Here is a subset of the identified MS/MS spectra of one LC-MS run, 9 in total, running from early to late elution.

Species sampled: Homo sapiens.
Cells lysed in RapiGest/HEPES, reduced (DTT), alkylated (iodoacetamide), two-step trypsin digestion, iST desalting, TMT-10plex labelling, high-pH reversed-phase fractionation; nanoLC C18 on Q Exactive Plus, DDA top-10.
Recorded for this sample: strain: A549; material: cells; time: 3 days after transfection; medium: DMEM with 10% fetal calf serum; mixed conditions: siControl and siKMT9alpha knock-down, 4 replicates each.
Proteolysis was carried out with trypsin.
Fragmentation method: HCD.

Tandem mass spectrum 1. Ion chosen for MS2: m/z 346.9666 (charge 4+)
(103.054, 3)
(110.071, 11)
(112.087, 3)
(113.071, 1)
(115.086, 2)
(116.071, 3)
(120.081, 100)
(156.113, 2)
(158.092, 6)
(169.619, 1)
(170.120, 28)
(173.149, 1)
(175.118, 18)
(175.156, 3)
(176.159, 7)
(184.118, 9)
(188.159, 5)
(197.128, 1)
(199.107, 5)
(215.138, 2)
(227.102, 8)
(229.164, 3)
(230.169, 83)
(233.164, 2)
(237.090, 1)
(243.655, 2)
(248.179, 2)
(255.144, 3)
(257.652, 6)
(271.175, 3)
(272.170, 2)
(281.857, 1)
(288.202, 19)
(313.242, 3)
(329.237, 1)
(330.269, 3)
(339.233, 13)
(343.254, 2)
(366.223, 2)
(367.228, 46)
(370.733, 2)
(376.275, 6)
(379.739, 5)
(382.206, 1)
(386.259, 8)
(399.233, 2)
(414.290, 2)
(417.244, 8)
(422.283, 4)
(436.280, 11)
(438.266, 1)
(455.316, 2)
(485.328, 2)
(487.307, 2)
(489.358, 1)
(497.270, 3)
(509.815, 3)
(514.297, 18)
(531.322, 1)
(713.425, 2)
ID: [TMT6plex]-HFK[TMT6plex]PEIR, probability 0.98
Chemical formula: C59[13C]8H107N15[15N]2O14
Monoisotopic mass: 1383.8392 Da
Bond coverage: 6 of 6
Protein: Periodic tryptophan protein 2 homolog (PWP2, Q15269)
Residues: 698-704
Peaks accounted for: y1+ 175.12, y2+ 288.20, y3+ 417.24, y6++ 509.82, b1+ 367.23, b1++ 184.12, b2+ 514.30, b2++ 257.65, b3++ 436.28, y1-NH3+ 158.09, y2-NH3+ 271.18, y3-H2O+ 399.23, y4-NH3+ 497.27, a1+ 339.23, internal PE-CO 199.11, internal PE 227.10, internal K[TMT6plex]P 455.32, Imm-H 110.07, Imm-R-NH3 112.09, Imm-F 120.08, tag ion 230.17

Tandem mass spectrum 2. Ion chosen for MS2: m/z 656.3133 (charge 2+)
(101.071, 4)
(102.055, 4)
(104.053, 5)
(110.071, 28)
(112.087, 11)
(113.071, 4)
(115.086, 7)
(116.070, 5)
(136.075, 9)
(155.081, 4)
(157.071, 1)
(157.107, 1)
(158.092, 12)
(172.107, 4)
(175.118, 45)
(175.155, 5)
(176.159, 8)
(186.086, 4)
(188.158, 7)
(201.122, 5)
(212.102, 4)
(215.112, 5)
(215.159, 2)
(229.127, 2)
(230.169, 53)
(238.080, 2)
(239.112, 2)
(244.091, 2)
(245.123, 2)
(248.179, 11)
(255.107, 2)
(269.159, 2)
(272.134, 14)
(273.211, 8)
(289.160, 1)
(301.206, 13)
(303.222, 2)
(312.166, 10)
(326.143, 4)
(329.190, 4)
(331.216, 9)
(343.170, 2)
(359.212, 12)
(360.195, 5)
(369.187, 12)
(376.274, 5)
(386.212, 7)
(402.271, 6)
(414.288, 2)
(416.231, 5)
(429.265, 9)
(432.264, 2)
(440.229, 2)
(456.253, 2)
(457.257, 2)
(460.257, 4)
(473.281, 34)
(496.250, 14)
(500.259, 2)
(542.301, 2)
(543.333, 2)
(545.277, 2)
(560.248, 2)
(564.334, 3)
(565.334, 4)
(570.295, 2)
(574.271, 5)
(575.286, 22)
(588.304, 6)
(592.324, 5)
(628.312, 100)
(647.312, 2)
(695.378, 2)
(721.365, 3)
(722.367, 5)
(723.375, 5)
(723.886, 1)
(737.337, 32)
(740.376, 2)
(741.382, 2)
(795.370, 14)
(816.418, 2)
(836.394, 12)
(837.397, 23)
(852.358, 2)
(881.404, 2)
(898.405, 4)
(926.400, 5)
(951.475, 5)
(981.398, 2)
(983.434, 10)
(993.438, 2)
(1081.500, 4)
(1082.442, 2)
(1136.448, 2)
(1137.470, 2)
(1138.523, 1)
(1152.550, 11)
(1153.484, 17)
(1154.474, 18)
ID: [TMT6plex]-TEDYGMGPGR, probability 0.99
Chemical formula: C52[13C]4H87N14[15N]O19S
Monoisotopic mass: 1310.6128 Da
Bond coverage: 8 of 9
Protein: Mediator of RNA polymerase II transcription subunit 12 (MED12, Q93074)
Residues: 1799-1808
Peaks accounted for: y1+ 175.12, y3+ 329.19, y4+ 386.21, y6+ 574.27, y7+ 737.34, y8+ 852.36, y9+ 981.40, b1+ 331.22, b2+ 460.26, b3+ 575.29, b5+ 795.37, b6+ 926.40, b7+ 983.43, y1-H2O+ 157.11, y1-NH3+ 158.09, y2-NH3+ 215.11, y3-NH3+ 312.17, y4-NH3+ 369.19, a1+ 303.22, a2+ 432.26, a6+ 898.41, p-H2O++ 647.31, internal GPG 212.10, Imm-E 102.06, Imm-M 104.05, Imm-R-NH3 112.09, Imm-Y 136.08, tag ion 230.17

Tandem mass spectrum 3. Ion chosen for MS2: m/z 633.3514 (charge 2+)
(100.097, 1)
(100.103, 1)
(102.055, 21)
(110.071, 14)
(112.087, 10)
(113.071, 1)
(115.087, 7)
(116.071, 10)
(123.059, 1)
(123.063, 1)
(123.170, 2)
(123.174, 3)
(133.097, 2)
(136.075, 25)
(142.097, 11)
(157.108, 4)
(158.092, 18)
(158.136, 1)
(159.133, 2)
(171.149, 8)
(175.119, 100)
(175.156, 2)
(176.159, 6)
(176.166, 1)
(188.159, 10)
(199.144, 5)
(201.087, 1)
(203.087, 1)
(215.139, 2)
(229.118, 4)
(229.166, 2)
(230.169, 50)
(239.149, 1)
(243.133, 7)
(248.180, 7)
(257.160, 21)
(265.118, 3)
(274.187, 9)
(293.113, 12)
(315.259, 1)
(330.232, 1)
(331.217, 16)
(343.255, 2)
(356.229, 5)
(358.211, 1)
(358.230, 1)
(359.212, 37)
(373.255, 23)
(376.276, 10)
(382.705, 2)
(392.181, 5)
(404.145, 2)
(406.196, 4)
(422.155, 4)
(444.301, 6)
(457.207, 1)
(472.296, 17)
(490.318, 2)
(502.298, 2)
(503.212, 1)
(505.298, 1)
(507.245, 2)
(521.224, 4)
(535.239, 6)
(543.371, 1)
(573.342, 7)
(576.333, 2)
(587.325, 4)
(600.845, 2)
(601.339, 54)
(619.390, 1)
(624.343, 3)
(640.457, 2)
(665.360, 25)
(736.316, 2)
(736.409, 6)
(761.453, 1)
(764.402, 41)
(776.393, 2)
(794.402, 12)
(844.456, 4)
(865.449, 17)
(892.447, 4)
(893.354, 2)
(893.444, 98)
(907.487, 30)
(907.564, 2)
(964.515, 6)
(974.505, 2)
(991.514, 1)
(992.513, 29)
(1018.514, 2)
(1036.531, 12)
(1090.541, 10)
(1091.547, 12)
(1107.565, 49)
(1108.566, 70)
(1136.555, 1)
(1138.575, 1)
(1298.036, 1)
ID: [TMT6plex]-EIEYEVVR, probability 0.99
Chemical formula: C54[13C]4H93N12[15N]O18
Monoisotopic mass: 1264.6866 Da
Bond coverage: 7 of 7
Peaks accounted for: y1+ 175.12, y2+ 274.19, y3+ 373.26, y4+ 502.30, y5+ 665.36, y6+ 794.40, y7+ 907.49, b1+ 359.21, b2+ 472.30, b3+ 601.34, b4+ 764.40, b5+ 893.44, b6+ 992.51, y1-H2O+ 157.11, y1-NH3+ 158.09, y2-NH3+ 257.16, y3-NH3+ 356.23, y6-H2O+ 776.39, b6-H2O+ 974.51, a1+ 331.22, a2+ 444.30, a3+ 573.34, a4+ 736.41, a5+ 865.45, a6+ 964.52, p-H2O++ 624.34, internal VV-CO 171.15, internal VV 199.14, internal IE-CO 215.14, internal EV 229.12, internal IE 243.13, internal EY-CO 265.12, internal EY 293.11, internal YEV 392.18, internal EYE-H2O 404.15, internal IEY 406.20, internal EYE 422.16, internal EYEV 521.22, internal IEYE 535.24, Imm-E 102.06, Imm-R-NH3 112.09, Imm-Y 136.08, tag ion 230.17

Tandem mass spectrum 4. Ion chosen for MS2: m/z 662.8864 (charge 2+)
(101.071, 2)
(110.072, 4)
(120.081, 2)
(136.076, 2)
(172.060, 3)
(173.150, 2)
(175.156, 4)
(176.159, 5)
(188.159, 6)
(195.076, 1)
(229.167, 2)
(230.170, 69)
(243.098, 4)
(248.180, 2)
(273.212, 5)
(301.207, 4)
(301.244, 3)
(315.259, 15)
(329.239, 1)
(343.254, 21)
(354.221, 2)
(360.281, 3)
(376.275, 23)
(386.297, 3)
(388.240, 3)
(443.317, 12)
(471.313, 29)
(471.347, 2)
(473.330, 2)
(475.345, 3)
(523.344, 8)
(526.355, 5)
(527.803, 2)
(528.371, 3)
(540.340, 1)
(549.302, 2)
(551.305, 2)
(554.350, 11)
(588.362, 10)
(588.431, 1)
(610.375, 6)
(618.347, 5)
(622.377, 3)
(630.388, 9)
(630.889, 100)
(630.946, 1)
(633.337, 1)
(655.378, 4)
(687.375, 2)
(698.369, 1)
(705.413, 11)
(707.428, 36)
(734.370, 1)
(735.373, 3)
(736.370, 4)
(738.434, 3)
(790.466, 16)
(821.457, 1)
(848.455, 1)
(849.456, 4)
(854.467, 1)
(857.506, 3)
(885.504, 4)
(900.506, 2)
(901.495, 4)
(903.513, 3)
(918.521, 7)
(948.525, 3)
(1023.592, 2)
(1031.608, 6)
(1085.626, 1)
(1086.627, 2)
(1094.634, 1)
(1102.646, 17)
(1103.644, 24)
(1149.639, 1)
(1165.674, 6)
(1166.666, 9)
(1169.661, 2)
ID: [TMT6plex]-LQM[Oxidation]PSFK[TMT6plex], probability 0.99
Chemical formula: C55[13C]8H103N11[15N]2O15S
Monoisotopic mass: 1323.7626 Da
Bond coverage: 6 of 6
Protein: Protein AHNAK2 (AHNAK2, Q8IVF2)
Peaks accounted for: y1+ 376.28, y2+ 523.34, y3+ 610.38, y4+ 707.43, y4++ 354.22, y5+ 854.47, b1+ 343.25, b2+ 471.31, b3+ 618.35, y5-CH4SO+ 790.47, y6-CH4SO+ 918.52, b3-CH4SO+ 554.35, b4-NH3+ 698.37, b5-CH4SO+ 738.43, b6-CH4SO+ 885.50, a1+ 315.26, a2+ 443.32, p-CH4SO++ 630.89, Imm-Q 101.07, Imm-F 120.08, tag ion 230.17

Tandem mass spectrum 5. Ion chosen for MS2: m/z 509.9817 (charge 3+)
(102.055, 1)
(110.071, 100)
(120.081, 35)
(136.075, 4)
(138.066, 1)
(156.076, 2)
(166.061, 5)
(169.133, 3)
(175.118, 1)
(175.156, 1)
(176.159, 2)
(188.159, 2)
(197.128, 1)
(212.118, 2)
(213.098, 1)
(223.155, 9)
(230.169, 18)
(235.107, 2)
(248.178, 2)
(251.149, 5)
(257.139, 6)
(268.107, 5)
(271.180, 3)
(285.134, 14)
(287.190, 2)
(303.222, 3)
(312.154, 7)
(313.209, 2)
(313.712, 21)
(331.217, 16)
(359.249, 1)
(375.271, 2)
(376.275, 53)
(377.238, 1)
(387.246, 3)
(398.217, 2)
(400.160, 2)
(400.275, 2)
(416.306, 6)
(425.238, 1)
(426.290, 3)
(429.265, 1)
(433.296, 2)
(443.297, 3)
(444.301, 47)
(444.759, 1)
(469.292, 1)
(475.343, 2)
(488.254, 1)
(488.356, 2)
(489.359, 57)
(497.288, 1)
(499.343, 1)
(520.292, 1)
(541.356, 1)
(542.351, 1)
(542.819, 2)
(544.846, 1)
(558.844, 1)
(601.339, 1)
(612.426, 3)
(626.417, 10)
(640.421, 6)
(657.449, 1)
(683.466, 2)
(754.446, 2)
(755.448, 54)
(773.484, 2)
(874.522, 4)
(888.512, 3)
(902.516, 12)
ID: [TMT6plex]-TLPVDFHIK[TMT6plex], probability 0.99
Chemical formula: C67[13C]8H120N14[15N]2O17
Monoisotopic mass: 1526.9226 Da
Bond coverage: 8 of 8
Protein: Lethal(3)malignant brain tumor-like protein 2 (L3MBTL2, Q969R5)
Residues: 306-314
Peaks accounted for: y1+ 376.28, y2+ 489.36, y3+ 626.42, y3++ 313.71, y4+ 773.48, y4++ 387.25, y5+ 888.51, y5++ 444.76, y7++ 542.82, b1+ 331.22, b2+ 444.30, b3+ 541.36, b4+ 640.42, b5+ 755.45, b6+ 902.52, b7++ 520.29, y1-NH3+ 359.25, b2-H2O+ 426.29, a1+ 303.22, a2+ 416.31, a4+ 612.43, a6+ 874.52, internal PV-CO 169.13, internal PV 197.13, internal HI-CO 223.16, internal HI 251.15, internal FH-CO 257.14, internal FH 285.13, internal PVD 312.15, internal FHI 398.22, internal DFH 400.16, internal LPVD 425.24, Imm-H 110.07, Imm-F 120.08, tag ion 230.17

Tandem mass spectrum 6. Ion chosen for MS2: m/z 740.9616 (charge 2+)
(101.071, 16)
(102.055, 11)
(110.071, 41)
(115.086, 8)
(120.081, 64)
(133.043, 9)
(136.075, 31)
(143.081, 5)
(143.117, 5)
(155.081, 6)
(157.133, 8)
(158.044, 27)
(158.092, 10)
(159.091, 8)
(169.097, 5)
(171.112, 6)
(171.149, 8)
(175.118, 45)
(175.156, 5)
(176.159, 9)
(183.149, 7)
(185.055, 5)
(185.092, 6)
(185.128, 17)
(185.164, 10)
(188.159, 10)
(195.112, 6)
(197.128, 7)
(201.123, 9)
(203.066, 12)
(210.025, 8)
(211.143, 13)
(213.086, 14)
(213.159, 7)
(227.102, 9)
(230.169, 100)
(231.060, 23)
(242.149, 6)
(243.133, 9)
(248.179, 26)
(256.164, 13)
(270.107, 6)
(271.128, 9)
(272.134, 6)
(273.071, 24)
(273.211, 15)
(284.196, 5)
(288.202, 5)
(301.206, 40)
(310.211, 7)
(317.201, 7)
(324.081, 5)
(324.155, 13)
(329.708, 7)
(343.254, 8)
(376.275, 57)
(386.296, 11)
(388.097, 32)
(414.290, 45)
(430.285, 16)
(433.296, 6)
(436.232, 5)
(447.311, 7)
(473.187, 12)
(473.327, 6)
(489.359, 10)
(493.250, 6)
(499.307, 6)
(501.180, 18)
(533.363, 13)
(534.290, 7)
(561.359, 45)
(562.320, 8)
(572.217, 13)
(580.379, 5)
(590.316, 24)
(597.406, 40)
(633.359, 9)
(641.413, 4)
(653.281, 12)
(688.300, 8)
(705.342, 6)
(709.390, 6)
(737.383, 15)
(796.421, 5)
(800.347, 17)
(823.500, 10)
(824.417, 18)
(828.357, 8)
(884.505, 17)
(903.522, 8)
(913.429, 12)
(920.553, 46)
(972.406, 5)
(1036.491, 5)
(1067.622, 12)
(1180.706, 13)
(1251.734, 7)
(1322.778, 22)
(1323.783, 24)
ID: [TMT6plex]-ALFPPEPLVLR, probability 0.99
Chemical formula: C69[13C]4H118N15[15N]O16
Monoisotopic mass: 1479.9016 Da
Bond coverage: 7 of 10
Protein: Patatin-like phospholipase domain-containing protein 2 (PNPLA2, Q96AD5)
Residues: 225-235
Peaks accounted for: y1+ 175.12, y2+ 288.20, y5+ 597.41, y7+ 823.50, y8+ 920.55, y9+ 1067.62, y10+ 1180.71, b1+ 301.21, b2+ 414.29, b3+ 561.36, b6+ 884.51, y1-NH3+ 158.09, y5-NH3+ 580.38, y8-NH3+ 903.52, a1+ 273.21, a2+ 386.30, a3+ 533.36, internal PLV 310.21, internal PPE 324.16, internal PPEPL 534.29, internal PPEPLV 633.36, Imm-E 102.06, Imm-F 120.08, tag ion 230.17

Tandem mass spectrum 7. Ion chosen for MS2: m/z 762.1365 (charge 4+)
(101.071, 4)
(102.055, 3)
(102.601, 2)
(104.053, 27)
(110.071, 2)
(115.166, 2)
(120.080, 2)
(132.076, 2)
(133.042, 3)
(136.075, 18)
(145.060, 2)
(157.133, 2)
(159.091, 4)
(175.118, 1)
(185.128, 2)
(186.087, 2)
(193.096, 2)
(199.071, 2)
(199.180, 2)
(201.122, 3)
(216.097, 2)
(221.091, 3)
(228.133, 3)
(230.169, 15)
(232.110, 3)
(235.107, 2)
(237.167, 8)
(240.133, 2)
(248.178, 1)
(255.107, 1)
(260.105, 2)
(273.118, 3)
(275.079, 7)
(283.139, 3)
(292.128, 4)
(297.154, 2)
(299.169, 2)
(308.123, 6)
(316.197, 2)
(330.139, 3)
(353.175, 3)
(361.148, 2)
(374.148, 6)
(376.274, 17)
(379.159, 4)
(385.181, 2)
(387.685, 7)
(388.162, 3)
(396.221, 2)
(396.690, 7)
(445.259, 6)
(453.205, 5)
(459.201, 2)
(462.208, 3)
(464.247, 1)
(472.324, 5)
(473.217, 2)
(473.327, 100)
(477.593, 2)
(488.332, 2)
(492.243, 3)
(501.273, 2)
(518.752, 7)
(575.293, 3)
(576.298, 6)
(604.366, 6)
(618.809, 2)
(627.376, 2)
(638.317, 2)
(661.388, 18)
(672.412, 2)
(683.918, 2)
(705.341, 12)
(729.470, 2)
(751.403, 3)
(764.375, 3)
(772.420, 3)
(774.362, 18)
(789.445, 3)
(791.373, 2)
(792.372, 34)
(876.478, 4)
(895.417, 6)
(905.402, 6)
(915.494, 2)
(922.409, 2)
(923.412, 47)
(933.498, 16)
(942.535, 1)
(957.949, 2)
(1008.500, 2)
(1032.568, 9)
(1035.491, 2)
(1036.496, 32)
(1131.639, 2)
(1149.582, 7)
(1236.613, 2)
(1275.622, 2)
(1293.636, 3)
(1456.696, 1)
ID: [TMT6plex]-SQMESMLISGYALNC[Carbamidomethyl]VVGSQGMPK[TMT6plex], probability 0.99
Chemical formula: C124[13C]8H219N31[15N]2O40S4
Monoisotopic mass: 3044.5209 Da
Bond coverage: 19 of 23
Protein: T-complex protein 1 subunit alpha (TCP1, P17987)
Residues: 204-227
Peaks accounted for: y1+ 376.27, y2+ 473.33, y2++ 237.17, y3+ 604.37, y4+ 661.39, y5+ 789.45, y6+ 876.48, y7+ 933.50, y8+ 1032.57, y9+ 1131.64, b2+ 445.26, b3+ 576.30, b4+ 705.34, b5+ 792.37, b6+ 923.41, b7+ 1036.50, b8+ 1149.58, b9+ 1236.61, b10+ 1293.64, b11+ 1456.70, y5-NH3+ 772.42, y7-H2O+ 915.49, b5-H2O+ 774.36, b6-H2O+ 905.40, b10-H2O+ 1275.62, a5+ 764.38, a6+ 895.42, a7+ 1008.50, internal SG 145.06, internal AL-CO 157.13, internal AL 185.13, internal QG 186.09, internal GY-CO 193.10, internal IS 201.12, internal SQ 216.10, internal GY 221.09, internal LN 228.13, internal QM-CO 232.11, internal YA 235.11, internal GSQ-H2O 255.11, internal QM 260.11, internal GSQ 273.12, internal NC[Carbamidomethyl] 275.08, internal GYA 292.13, internal ALN 299.17, internal SGY 308.12, internal GSQG 330.14, internal NC[Carbamidomethyl]V 374.15, internal SGYA 379.16, internal LNC[Carbamidomethyl] 388.16, internal ALNC[Carbamidomethyl] 459.20, internal NC[Carbamidomethyl]VV 473.22, Imm-Q 101.07, Imm-E 102.06, Imm-M 104.05, Imm-C(cam) 133.04, Imm-Y 136.08, tag ion 230.17

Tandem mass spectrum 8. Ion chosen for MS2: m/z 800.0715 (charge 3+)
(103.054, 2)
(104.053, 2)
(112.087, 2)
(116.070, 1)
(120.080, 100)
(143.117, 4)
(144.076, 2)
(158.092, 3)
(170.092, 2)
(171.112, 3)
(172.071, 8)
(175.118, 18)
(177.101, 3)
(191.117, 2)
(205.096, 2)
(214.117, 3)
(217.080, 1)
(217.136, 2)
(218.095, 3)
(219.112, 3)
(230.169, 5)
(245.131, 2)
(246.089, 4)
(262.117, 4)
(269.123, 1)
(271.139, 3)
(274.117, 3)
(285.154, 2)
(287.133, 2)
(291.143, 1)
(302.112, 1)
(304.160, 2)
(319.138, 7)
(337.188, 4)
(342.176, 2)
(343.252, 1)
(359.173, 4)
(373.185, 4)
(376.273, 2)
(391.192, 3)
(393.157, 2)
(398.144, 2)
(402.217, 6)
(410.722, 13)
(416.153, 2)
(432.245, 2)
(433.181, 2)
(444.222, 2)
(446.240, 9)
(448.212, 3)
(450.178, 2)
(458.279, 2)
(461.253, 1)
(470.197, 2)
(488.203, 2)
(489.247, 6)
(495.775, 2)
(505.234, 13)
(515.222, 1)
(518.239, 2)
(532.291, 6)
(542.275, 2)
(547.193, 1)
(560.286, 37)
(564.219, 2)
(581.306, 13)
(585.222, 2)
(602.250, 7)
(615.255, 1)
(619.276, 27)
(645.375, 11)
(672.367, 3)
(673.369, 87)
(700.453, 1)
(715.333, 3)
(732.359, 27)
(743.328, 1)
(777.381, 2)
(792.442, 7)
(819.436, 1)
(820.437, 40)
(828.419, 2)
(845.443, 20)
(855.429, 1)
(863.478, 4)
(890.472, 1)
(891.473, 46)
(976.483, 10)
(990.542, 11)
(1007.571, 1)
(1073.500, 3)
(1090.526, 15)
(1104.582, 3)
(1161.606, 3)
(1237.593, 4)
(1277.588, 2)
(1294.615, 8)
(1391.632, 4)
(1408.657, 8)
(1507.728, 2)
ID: [TMT6plex]-GDSALFAVNGFNMLINGGSER, probability 0.99
Chemical formula: C101[13C]4H165N28[15N]O33S
Monoisotopic mass: 2397.1950 Da
Bond coverage: 19 of 20
Protein: Microtubule-associated protein 1B (MAP1B, P46821)
Residues: 270-290
Peaks accounted for: y1+ 175.12, y2+ 304.16, y3+ 391.19, y4+ 448.21, y5+ 505.23, y6+ 619.28, y7+ 732.36, y8+ 845.44, y9+ 976.48, y10+ 1090.53, y11+ 1237.59, y12+ 1294.62, y13+ 1408.66, y14+ 1507.73, b2+ 402.22, b3+ 489.25, b4+ 560.29, b5+ 673.37, b6+ 820.44, b7+ 891.47, b8+ 990.54, b9+ 1104.58, b10+ 1161.61, y1-NH3+ 158.09, y2-NH3+ 287.13, y3-H2O+ 373.19, y5-NH3+ 488.20, y6-NH3+ 602.25, y7-NH3+ 715.33, y8-NH3+ 828.42, y10-NH3+ 1073.50, y12-NH3+ 1277.59, y13-NH3+ 1391.63, b4-H2O+ 542.28, a3+ 461.25, a4+ 532.29, a5+ 645.38, a6+ 792.44, a7+ 863.48, internal AV-CO 143.12, internal NG-CO 144.08, internal AV 171.11, internal NG 172.07, internal GF-CO 177.10, internal FA-CO 191.12, internal GF 205.10, internal VN 214.12, internal SE 217.08, internal ML-CO 217.14, internal NM-CO 218.10, internal FA 219.11, internal ML 245.13, internal NM 246.09, internal FN 262.12, internal VNG 271.14, internal AVN 285.15, internal NGF 319.14, internal AVNG 342.18, internal NML 359.17, internal FNM 393.16, internal NGFN 433.18, internal GFNM 450.18, Imm-M 104.05, Imm-R-NH3 112.09, Imm-F 120.08, tag ion 230.17

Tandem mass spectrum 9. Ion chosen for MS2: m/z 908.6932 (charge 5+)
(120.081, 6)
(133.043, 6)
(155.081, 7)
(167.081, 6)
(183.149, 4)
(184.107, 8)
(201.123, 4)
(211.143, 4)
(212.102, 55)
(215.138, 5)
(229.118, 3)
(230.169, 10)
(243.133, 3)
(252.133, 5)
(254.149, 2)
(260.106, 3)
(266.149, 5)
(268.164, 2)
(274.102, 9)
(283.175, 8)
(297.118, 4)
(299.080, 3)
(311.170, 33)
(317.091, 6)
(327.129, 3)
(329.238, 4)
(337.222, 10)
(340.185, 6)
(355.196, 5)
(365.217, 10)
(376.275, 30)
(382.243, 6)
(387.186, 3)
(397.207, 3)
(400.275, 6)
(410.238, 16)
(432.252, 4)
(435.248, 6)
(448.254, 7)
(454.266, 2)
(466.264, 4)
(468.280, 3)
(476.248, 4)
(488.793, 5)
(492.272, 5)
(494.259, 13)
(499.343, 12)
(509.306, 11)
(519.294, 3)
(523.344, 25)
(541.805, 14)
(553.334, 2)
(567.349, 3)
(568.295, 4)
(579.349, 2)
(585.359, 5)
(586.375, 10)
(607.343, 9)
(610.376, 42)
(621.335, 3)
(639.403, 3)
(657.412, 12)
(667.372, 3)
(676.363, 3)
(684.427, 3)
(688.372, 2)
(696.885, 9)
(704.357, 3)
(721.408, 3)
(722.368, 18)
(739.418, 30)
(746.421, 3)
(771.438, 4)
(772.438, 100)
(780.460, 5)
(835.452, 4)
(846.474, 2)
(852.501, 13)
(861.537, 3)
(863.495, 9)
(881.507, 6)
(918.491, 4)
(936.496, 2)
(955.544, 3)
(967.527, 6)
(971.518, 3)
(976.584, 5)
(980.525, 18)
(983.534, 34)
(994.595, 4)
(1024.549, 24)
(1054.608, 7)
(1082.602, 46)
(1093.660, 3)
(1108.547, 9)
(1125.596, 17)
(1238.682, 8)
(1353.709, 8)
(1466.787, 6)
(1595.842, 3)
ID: [TMT6plex]-VAVSADPNVPNVVVTGLTLVC[Carbamidomethyl]SSAPGPLELDLTGDLESFK[TMT6plex], probability 0.99
Chemical formula: C196[13C]8H334N46[15N]2O65S
Monoisotopic mass: 4538.4235 Da
Bond coverage: 21 of 39
Protein: Rho GDP-dissociation inhibitor 1 (ARHGDIA, P52565)
Residues: 59-98
Peaks accounted for: y1+ 376.28, y2+ 523.34, y3+ 610.38, y4+ 739.42, y5+ 852.50, y6+ 967.53, y7+ 1024.55, y8+ 1125.60, y9+ 1238.68, y10+ 1353.71, y11+ 1466.79, y12+ 1595.84, y16++ 980.53, b1+ 329.24, b2+ 400.28, b3+ 499.34, b4+ 586.38, b5+ 657.41, b6+ 772.44, b8+ 983.53, b9+ 1082.60, y4-H2O+ 721.41, y16-H2O++ 971.52, b5-H2O+ 639.40, a8+ 955.54, a9+ 1054.61, internal PG 155.08, internal PL-CO 183.15, internal PN-CO 184.11, internal VT 201.12, internal PL 211.14, internal PN 212.10, internal LT 215.14, internal LD 229.12, internal LE 243.13, internal PGP 252.13, internal VC[Carbamidomethyl] 260.11, internal GPL 268.16, internal SAD 274.10, internal PNV 311.17, internal DPN 327.13, internal PLE 340.19, internal PGPL 365.22, internal DLTG 387.19, internal GPLE 397.21, internal VPNV 410.24, internal PGPLE 494.26, internal PNVVV 509.31, internal PLELD 568.30, internal PGPLEL 607.34, internal PNVPNV 621.34, Imm-F 120.08, Imm-C(cam) 133.04, tag ion 230.17